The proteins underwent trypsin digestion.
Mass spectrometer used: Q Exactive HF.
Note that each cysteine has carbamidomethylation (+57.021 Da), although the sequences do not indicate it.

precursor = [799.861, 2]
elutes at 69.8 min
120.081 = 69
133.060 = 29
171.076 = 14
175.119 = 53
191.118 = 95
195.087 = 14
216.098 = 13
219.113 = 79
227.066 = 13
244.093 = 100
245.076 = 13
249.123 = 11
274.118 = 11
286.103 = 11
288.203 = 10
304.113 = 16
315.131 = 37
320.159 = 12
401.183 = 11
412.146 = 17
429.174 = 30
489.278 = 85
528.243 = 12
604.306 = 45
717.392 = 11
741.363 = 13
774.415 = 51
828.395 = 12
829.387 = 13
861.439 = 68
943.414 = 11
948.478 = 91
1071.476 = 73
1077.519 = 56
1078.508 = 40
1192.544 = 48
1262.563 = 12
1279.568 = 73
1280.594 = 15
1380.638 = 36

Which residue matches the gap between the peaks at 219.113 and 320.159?
Taking the difference yields 101.046, in agreement with threonine (T), residue mass 101.048.

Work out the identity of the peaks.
{"y1": 175.119, "y2": 288.203, "y4": 489.278, "y5": 604.306, "y6": 717.392, "y7": 774.415, "y8": 861.439, "y9": 948.478, "y10": 1077.519, "y11": 1192.544, "y12": 1279.568, "y13": 1380.638, "b2": 219.113, "b3": 320.159, "y12-NH3": 1262.563, "a2": 191.118, "int. DE-H2O": 227.066, "int. DE": 245.076, "int. FT": 249.123, "int. TSD-H2O": 286.103, "int. TSD": 304.113, "immonium F": 120.081}

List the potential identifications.
AFTSDESSGLDSNIR
Reliability: confident
Competing matches: none close

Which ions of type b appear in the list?
b2 and b3.

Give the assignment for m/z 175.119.
m/z 175.119, ion y1, the last residue (R), charge 1+.